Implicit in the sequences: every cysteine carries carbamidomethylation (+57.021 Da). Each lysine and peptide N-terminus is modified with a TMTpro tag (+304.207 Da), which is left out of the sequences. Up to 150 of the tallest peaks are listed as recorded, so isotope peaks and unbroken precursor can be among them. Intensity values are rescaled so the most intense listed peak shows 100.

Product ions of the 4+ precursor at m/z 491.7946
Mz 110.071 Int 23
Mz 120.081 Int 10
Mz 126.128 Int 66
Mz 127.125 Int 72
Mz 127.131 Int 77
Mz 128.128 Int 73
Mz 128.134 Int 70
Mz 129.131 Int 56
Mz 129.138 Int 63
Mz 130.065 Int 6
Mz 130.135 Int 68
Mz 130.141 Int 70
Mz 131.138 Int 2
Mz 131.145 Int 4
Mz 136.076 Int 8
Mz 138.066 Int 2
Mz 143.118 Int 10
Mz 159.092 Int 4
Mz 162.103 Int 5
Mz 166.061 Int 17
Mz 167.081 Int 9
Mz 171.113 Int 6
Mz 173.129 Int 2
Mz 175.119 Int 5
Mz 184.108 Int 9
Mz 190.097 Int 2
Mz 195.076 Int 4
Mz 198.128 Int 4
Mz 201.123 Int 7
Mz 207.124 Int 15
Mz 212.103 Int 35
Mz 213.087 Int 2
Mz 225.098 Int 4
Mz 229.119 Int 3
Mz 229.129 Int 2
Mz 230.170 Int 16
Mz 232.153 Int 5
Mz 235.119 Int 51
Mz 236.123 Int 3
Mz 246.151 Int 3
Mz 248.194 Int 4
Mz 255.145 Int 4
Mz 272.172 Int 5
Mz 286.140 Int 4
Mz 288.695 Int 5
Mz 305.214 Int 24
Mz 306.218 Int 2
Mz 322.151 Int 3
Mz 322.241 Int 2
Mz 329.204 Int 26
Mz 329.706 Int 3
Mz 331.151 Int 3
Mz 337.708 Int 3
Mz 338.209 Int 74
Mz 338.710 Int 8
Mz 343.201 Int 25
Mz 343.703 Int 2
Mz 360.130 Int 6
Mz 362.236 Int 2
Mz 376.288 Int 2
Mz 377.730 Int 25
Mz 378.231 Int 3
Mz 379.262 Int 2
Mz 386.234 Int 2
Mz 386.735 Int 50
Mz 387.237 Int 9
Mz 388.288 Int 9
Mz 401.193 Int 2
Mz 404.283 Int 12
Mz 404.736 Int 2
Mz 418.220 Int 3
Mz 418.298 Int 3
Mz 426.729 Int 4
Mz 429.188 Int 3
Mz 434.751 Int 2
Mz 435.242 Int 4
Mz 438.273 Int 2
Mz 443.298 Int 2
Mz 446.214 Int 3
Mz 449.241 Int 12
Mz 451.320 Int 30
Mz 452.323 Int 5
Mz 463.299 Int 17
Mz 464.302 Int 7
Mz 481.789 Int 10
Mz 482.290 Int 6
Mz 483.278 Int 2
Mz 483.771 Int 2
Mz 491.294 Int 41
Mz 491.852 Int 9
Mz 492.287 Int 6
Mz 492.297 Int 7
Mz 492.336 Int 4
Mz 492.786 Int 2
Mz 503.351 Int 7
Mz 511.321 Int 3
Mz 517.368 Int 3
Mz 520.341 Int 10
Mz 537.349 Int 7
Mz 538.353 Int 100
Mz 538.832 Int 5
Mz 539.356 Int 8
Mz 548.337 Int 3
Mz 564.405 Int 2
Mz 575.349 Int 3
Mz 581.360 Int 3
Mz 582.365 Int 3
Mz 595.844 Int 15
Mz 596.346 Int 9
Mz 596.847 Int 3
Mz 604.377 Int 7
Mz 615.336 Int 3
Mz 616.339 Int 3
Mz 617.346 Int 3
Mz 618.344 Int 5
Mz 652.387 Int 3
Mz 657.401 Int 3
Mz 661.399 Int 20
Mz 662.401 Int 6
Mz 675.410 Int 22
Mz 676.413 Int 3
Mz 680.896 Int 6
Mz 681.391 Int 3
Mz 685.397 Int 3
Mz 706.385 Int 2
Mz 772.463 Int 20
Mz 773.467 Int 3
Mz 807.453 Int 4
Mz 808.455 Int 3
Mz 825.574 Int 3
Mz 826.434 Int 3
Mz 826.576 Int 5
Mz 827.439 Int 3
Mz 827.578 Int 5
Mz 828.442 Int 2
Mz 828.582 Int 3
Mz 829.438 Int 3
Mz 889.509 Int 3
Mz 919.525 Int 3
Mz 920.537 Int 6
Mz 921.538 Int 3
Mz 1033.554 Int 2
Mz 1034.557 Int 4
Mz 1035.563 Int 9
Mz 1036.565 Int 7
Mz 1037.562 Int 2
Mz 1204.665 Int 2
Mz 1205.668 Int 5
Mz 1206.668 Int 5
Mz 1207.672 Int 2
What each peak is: tag reporter (126.128), tag reporter (127.125), tag reporter (127.131), tag reporter (128.128), tag reporter (128.134), tag reporter (129.131), tag reporter (129.138), tag reporter (130.135), tag reporter (130.141), tag reporter (131.138), tag reporter (131.145), imm W (159.092), y1 (175.119), y2-17 (255.145), y2 (272.172), whole tag (305.214), whole tag M+1 (306.218), y5^2 (438.273), a1 (463.299), a1 M+1 (464.302), y6^2 (481.789), y6^2 M+1 (482.290), y8^2 (595.844), y8^2 M+1 (596.346), y8^2 M+2 (596.847), b2 (604.377), y9^2 (652.387), b3 (661.399), b3 M+1 (662.401), y10^2 (680.896), b5 (889.509)
Proposed peptides:
1. WIGLDLSNGKPR (prob. 0.90)
Mods: only the fixed ones; Share of listed intensity explained: 43%; Species: Homo sapiens; Measured neutral mass: 1963.149 Da; Residues the ladder does not order: W1-I2, N8-K10

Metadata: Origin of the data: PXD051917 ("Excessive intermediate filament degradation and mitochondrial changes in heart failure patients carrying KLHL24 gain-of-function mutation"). The biological source of the sample is Homo sapiens. Protein cleavage by trypsin. The spectra come from Orbitrap Exploris 480, and fragmentation was by HCD.